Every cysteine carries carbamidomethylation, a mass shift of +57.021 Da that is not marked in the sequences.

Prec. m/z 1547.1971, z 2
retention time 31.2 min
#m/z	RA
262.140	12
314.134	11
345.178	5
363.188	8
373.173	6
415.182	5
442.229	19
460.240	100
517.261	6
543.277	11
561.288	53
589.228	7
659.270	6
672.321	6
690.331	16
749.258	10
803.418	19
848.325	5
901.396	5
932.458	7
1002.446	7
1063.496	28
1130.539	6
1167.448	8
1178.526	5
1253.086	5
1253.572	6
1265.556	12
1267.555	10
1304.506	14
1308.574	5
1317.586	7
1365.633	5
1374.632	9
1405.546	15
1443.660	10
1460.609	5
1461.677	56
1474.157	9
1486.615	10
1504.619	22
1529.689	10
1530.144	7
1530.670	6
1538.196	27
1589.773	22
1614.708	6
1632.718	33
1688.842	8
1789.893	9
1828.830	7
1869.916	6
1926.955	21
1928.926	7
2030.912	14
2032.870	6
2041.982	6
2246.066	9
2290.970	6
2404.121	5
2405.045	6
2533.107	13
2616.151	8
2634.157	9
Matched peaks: 262.140 y2; 363.188 y3; 460.240 y4; 561.288 y5; 690.331 y6; 803.418 y7; 932.458 y8; 1063.496 y9; 1178.526 y10; 1265.556 y11; 1461.677 y13; 1589.773 y14; 1688.842 y15; 1789.893 y16; 1926.955 y17; 2041.982 y18; 2246.066 y20; 1253.086 y22²⁺; 1374.632 y24²⁺; 589.228 b5; 749.258 b6; 848.325 b7; 1167.448 b10; 1304.506 b11; 1405.546 b12; 1504.619 b13; 1632.718 b14; 1828.830 b16; 2030.912 b18; 2290.970 b20; 2533.107 b22; 2634.157 b23; 1317.586 b23²⁺; 1474.157 b26²⁺; 345.178 y3-H2O; 442.229 y4-H2O; 543.277 y5-H2O; 672.321 y6-H2O; 1443.660 y13-H2O; 1365.633 y24-H2O²⁺; 1486.615 b13-H2O; 1614.708 b14-H2O; 2616.151 b23-H2O; 1308.574 b23-H2O²⁺; 1538.196 prec-H2O²⁺; 314.134 internal-PTD; 415.182 internal-TPTD; 659.270 internal-PVSDME
Call: MVDENCVGFDHTVKPVSDMELETPTDK [99%]
Formula: C130H205N33O48S3
Monoisotopic mass: 3092.3777 Da
Intensity explained: 87%
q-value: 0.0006
Protein: Multifunctional protein CAD (CAD, P27708)
Position in protein: 782-808
Organism: Homo sapiens
Order taken from the database: M1-D3, E4-N5, G8-F9, P15-V16

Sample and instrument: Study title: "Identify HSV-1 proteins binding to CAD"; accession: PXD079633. organism=Homo sapiens. Conditions of this sample: strain: HEK293T; material: cell lysate; genotype: overexpression of Flag-tagged CAD; treatment: HSV-1 infection. The digesting enzyme was trypsin. How were the spectra acquired? On Q Exactive, using HCD.